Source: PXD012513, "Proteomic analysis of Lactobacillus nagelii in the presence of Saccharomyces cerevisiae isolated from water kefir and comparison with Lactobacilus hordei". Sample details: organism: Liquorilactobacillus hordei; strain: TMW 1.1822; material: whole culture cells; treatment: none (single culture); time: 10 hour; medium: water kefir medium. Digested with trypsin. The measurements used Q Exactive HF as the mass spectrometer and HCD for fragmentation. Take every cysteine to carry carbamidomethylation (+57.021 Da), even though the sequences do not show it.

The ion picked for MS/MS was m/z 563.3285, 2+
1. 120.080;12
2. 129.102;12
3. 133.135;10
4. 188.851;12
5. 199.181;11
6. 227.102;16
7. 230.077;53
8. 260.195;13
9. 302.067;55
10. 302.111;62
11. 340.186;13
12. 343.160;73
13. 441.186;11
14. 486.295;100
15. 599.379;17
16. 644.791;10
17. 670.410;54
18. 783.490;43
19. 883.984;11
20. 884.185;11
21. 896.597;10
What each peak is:
- 260.195: y2 +IK
- 486.295: y4 +PE
- 599.379: y5 +I
- 670.410: y6 +A
- 783.490: y7 +L
- 896.597: y8 +L
- 230.077: b2 +ND
- 343.160: b3 +L
- 129.102: y1-H2O
- 227.102: internal PE
- 340.186: internal IPE
Candidates, best first: {"NDLLAIPEIK": "very high, 99%"}
Mods: none | Monoisotopic mass: 1124.6441 Da | Precursor error: -1.5 ppm | Share of listed intensity explained: 66% | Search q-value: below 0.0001 | Protein: Cation transporter (BSQ49_00590, A0A3S6QMK6) | Order not fixed by the main ion series: N1-D2, P7-E8, I9-K10